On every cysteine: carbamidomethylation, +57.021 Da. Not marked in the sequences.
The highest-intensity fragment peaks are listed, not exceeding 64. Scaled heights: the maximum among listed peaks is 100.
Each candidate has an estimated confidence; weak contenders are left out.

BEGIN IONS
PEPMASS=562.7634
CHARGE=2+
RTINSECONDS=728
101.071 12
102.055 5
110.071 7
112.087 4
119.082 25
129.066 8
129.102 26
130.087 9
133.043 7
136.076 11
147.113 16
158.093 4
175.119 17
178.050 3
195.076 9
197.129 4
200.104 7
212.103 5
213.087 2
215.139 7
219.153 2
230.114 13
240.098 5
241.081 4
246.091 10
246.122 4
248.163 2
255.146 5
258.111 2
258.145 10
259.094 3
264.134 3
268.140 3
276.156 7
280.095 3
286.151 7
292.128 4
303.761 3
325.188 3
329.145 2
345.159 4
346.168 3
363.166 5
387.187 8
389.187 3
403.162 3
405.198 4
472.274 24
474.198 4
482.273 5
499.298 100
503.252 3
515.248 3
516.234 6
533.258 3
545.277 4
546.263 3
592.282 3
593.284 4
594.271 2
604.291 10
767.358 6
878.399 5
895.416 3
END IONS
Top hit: TQQYAQEEK
Posterior probability: 0.99
Close rivals: -
Mods: none
Intensity explained: 33%
Bond coverage: 7 of 8
Precursor neutral mass: 1123.512 Da
Ion assignments: 147.113 = y1 | 276.156 = y2 | 405.198 = y3 | 533.258 = y4 | 604.291 = y5 | 767.358 = y6 | 895.416 = y7 | 230.114 = b2 | 129.102 = y1-H2O | 130.087 = y1-NH3 | 258.145 = y2-H2O | 387.187 = y3-H2O | 515.248 = y4-H2O | 516.234 = y4-NH3 | 212.103 = b2-H2O | 213.087 = b2-NH3 | 329.145 = internal-AQE | 363.166 = internal-QYA | 101.071 = immonium Q | 102.055 = immonium E | 136.076 = immonium Y

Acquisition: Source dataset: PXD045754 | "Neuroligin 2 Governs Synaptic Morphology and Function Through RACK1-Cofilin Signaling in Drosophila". Sample from Drosophila melanogaster. Conditions of this sample: extract: affinity pull-down. The enzyme used for digestion was trypsin. Spectra were acquired by HCD fragmentation; the instrument was Q Exactive.